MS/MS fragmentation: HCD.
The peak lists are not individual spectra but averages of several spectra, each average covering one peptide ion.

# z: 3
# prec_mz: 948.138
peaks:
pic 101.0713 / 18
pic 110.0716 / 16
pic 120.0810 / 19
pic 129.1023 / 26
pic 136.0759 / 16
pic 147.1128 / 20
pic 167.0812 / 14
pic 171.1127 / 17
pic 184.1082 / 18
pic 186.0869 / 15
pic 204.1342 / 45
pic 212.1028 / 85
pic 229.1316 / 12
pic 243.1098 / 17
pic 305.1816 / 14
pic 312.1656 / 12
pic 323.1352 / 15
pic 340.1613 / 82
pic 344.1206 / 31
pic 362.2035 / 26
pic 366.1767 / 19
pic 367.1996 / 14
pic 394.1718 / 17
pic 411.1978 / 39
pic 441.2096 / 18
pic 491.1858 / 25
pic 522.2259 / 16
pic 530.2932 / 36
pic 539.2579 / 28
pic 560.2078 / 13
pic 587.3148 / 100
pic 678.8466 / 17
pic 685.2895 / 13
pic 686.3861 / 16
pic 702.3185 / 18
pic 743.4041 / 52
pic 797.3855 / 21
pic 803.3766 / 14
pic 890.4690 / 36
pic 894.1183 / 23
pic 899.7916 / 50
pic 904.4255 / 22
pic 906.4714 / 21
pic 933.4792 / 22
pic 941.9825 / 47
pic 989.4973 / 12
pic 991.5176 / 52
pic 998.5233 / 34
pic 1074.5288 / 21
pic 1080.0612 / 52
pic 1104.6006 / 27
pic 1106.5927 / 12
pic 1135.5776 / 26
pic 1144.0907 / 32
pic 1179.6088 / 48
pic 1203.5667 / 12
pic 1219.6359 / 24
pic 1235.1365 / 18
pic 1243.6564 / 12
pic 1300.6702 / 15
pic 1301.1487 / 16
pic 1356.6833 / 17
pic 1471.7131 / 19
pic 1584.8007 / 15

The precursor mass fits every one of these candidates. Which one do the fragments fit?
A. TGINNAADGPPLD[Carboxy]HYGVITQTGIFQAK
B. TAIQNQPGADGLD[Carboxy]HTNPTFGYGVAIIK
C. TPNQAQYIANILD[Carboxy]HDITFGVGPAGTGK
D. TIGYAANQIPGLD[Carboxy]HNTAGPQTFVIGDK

It's C: TPNQAQYIANILD[Carboxy]HDITFGVGPAGTGK.

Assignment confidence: 0.99
Peak annotations: 101.07: immonium Q, 110.07: immonium H, 120.08: immonium F, 129.10: y1-H2O, 136.08: immonium Y, 147.11: y1, 171.11: a2, 204.13: y2, 305.18: y3, 340.16: PNQ internal, 362.20: y4, 366.18: HDI internal, 411.20: PNQA internal, 441.21: b4, 530.29: y6, 539.26: PNQAQ internal, 587.31: y7, 678.85: y14^2+, 686.39: y8, 702.32: PNQAQY internal, 743.40: y9, 803.38: b7, 890.47: y10, 991.52: y11, 1104.60: y12, 1219.64: y13, 1356.68: y14